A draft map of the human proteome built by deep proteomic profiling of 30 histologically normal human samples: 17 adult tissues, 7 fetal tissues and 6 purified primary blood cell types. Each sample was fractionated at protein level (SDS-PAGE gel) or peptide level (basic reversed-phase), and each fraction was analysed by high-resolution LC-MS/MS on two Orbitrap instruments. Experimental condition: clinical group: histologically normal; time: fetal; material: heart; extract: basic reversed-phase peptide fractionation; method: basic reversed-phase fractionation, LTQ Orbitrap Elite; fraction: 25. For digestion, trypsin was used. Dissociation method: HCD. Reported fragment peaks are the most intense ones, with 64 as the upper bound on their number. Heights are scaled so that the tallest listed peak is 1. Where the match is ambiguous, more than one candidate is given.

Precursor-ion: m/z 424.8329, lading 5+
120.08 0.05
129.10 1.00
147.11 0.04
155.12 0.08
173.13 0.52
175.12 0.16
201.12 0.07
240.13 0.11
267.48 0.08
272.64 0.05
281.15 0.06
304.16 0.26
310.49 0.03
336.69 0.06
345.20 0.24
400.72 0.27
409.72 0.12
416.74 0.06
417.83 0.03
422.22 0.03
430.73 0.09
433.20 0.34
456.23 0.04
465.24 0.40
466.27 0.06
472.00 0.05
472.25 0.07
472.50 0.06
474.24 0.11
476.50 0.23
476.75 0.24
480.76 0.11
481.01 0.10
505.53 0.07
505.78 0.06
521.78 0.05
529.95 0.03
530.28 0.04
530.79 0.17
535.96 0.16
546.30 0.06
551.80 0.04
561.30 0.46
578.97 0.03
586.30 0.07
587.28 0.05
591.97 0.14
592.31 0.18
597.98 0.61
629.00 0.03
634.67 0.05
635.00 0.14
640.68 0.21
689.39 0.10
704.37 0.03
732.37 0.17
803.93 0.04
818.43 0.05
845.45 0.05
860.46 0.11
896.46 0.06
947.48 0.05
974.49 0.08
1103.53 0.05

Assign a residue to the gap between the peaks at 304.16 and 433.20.
The peaks are 129.04 apart, matching glutamate (E) with residue mass 129.04.

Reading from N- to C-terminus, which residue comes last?
R, arginine.

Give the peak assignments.
y1 +R 175.12
y2 +E 304.16
y3 +E 433.20
y4 +K 561.30
y4(2+) 281.15
y5 +K 689.39
y5(2+) 345.20
y6 +E 818.43
y7 +E 947.48
y7(2+) 474.24
y12(3+) 535.96
y13(3+) +E 578.97
y14(2+) +G 896.46
y14(3+) 597.98
y15(3+) +K 640.68
b2 +TV 201.12
b8(2+) 466.27
b9(2+) +E 530.79
y4-NH3(2+) 272.64
y5-NH3(2+) 336.69
y6-H2O(2+) 400.72
y7-H2O(2+) 465.24
y9-H2O(2+) 586.30
b9-H2O(2+) 521.78
a2 173.13
int(EFRL) 546.30
immonium F 120.08

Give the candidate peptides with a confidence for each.
TVKGEFRLEIEEKKEER
Reliability: 0.99